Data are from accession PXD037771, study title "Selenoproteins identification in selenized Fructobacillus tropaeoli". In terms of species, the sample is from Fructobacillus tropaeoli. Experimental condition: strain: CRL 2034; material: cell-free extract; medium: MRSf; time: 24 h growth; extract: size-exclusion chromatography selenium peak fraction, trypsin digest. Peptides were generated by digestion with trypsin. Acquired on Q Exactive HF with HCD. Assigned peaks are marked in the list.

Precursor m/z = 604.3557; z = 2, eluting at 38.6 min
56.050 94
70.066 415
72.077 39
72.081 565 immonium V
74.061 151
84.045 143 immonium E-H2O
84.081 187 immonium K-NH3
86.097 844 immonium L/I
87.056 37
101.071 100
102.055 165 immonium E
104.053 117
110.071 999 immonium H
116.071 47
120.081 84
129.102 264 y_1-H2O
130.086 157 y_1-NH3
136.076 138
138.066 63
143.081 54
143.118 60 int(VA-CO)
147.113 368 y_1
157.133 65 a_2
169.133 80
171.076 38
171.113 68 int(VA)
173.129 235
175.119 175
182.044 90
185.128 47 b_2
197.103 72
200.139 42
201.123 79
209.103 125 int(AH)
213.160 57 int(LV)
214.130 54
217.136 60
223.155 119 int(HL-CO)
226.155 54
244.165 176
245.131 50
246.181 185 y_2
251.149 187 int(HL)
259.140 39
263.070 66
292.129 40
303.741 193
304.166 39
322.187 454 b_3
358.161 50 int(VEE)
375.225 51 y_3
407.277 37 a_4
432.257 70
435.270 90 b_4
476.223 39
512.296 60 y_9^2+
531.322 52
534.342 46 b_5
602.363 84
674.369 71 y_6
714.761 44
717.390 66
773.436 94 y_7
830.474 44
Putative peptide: IAHLVAVEEVK
Conf.: 99%
Not ruled out: none close
Calculated mass: 1206.6972 Da
Error: -0.3 ppm
Share of listed intensity explained: 63%
Bond coverage: 7 of 10
Protein match: Large ribosomal subunit protein uL30 (rpmD, A0A3F3H087)
Position in protein: 50-60
Organism: Fructobacillus tropaeoli
Termini: one end was not made by the enzyme